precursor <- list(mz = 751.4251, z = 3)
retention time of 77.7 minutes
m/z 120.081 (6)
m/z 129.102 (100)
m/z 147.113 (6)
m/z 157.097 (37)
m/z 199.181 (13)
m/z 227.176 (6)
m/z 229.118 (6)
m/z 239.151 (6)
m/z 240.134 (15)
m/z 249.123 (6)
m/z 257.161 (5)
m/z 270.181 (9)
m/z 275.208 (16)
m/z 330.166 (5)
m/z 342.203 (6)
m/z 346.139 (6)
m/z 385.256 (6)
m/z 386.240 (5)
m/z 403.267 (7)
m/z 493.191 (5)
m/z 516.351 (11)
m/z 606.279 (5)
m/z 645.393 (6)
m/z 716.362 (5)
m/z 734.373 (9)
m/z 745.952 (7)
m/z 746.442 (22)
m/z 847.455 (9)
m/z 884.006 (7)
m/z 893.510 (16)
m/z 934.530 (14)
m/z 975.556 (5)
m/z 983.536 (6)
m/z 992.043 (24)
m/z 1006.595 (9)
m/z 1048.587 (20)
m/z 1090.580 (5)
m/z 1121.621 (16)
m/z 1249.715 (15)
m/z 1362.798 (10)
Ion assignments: 147.113 y1+ | 275.208 y2+ | 403.267 y3+ | 516.351 y4+ | 645.393 y5+ | 746.442 y6+ | 893.510 y7+ | 1006.595 y8+ | 1121.621 y9+ | 1249.715 y10+ | 1362.798 y11+ | 745.952 y12++ | 884.006 y14++ | 934.530 y15++ | 992.043 y16++ | 1048.587 y17++ | 157.097 b1+ | 270.181 b2+ | 385.256 y3-H2O+ | 386.240 y3-NH3+ | 983.536 y16-NH3++ | 129.102 a1+ | 229.118 LD internal | 249.123 TF internal | 257.161 QK internal | 330.166 LDT internal | 493.191 DTFE internal | 120.081 imm F
Candidate sequences:
1) [Carbamyl]-ILDTFEKLKDLFTELQKK (very high)
Modifications: carbamylation on the N-terminus; Molecular formula: C104H170N24O31; Monoisotopic mass: 2251.2464 Da; Error: +3.1 ppm; Intensity explained: 82%; Backbone bonds with an ion: 16 of 17; Protein: Integrin alpha-L (ITGAL, P20701); Organism: Homo sapiens; Order not fixed by the main ion series: F5-E6

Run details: Taxonomy: Homo sapiens. Experimental condition: clinical group: histologically normal; time: adult; material: natural killer cells; extract: basic reversed-phase peptide fractionation; method: basic reversed-phase fractionation, LTQ Orbitrap Elite; fraction: 19. The peptides result from digestion with trypsin. MS/MS fragmentation: HCD.